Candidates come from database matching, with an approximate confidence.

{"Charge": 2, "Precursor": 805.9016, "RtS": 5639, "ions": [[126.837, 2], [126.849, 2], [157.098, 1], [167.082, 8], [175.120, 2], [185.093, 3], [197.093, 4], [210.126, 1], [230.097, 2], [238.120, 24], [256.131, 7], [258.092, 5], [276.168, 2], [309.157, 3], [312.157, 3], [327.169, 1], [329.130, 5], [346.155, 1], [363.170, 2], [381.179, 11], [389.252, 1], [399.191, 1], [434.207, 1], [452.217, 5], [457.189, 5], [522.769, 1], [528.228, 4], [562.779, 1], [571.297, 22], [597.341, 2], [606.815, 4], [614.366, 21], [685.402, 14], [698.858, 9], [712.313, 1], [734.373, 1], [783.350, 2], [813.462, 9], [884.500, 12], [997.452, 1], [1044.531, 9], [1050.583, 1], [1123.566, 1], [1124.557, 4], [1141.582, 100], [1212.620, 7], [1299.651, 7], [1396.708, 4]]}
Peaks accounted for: y10 1141.582 | APS-H2O internal 238.120 | y10++ 571.297 | y5 614.366 | y6 685.402 | y8 884.500 | b4-H2O 381.179 | y13++ 698.858 | y7 813.462 | y9 1044.531 | PS-H2O internal 167.082 | APS internal 256.131 | y12 1299.651 | y11 1212.620 | b5-H2O 452.217 | PC[Carbamidomethyl]AQ internal 457.189 | PC[Carbamidomethyl] internal 258.092 | APC[Carbamidomethyl] internal 329.130 | y13 1396.708 | PC[Carbamidomethyl]AQA internal 528.228 | y11++ 606.815 | b2-H2O 197.093 | y10-NH3 1124.557 | b3 312.157 | PS internal 185.093 | y1 175.120 | y2 276.168 | y5-NH3 597.341 | PC[Carbamidomethyl]-CO internal 230.097 | y14++ 734.373 | b4 399.191 | APSA internal 327.169 | y3 389.252 | y10-H2O 1123.566 | y9++ 522.769 | b10 997.452 | PS-CO internal 157.098 | y10-NH3++ 562.779
First choice: [Acetyl]-TAPSAPC[Carbamidomethyl]AQAPQLTR - confident
Molecular formula: C67H111N21O23S; Precursor error: +0.3 ppm; Intensity explained: 95%; Bonds covered: 13 of 14; Taxon: Caenorhabditis elegans; Order not fixed by the main ion series: P11-Q12

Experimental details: Sample: Caenorhabditis elegans. Experimental condition: material: whole body; genotype: wild type; treatment: Pseudomonas lurida MYb11; time: 12 h post L4 (young adult); medium: peptone-free medium plates. The enzyme used for digestion was trypsin. Fragmentation by HCD; spectra measured on Orbitrap Fusion Lumos.